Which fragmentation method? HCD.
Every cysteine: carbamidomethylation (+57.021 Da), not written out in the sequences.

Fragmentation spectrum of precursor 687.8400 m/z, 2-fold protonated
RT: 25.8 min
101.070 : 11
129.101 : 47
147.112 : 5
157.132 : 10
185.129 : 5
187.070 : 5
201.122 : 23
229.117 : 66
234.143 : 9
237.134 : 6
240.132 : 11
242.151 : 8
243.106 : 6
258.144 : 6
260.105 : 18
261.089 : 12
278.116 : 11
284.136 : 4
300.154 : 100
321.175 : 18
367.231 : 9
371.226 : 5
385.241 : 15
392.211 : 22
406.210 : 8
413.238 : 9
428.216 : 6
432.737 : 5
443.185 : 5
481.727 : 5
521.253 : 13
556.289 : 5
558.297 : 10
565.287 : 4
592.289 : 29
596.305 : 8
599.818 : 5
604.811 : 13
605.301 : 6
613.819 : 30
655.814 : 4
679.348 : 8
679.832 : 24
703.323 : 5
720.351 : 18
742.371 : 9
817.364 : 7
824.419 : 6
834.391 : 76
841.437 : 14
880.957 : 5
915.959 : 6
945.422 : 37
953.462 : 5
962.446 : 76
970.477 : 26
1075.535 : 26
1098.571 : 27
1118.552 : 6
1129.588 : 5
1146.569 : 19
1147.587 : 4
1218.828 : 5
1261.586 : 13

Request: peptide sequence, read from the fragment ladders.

The neutral mass of the precursor (m/z 687.8400, 2+) is 1373.665 Da.

y series | from C-terminus | start H2O + H+ (19.018):
y1 147.112: +128.094 = K
y2 234.143: +87.031 = S
y3 321.175: +87.032 = S
y4 392.211: +71.036 = A
y5 521.253: +129.042 = E
y6 592.289: +71.036 = A
y7 720.351: +128.062 = Q
y8 834.391: +114.040 = N
y9 962.446: +128.055 = Q
y10 1075.535: +113.089 = L/I
y11 1146.569: +71.034 = A
y12 1261.586: +115.017 = D
From the final y ion to the full peptide (MH+): 113.09 = L/I

b ladder as read from the N-terminus, with a proton (1.007) as the base:
b2 229.117: +228.110 = a gap that fits D + L/I, or E + V, or M + P (order open)
b3 300.154: +71.037 = A
b4 413.238: +113.084 = L/I

With a calculated mass of 1373.679 Da, LDALQNQAEASSK is the matched peptide. Note that the steps do not separate L from I.

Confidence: strong
Peak assignments:
ion	m/z
imm(Q)	101.070
y1-H2O	129.101
y1	147.112
internal AL-CO	157.132
internal AL	185.129
internal DA	187.070
a2	201.122
b2	229.117
y2	234.143
internal LQ	242.151
internal QN	243.106
b3	300.154
y3	321.175
a4	385.241
y4	392.211
b4	413.238
internal NQAE	443.185
y9++	481.727
y5	521.253
y6	592.289
y7-NH3	703.323
y7	720.351
y8-NH3	817.364
y8	834.391
y9-NH3	945.422
y9	962.446
y10	1075.535
y11	1146.569
y12	1261.586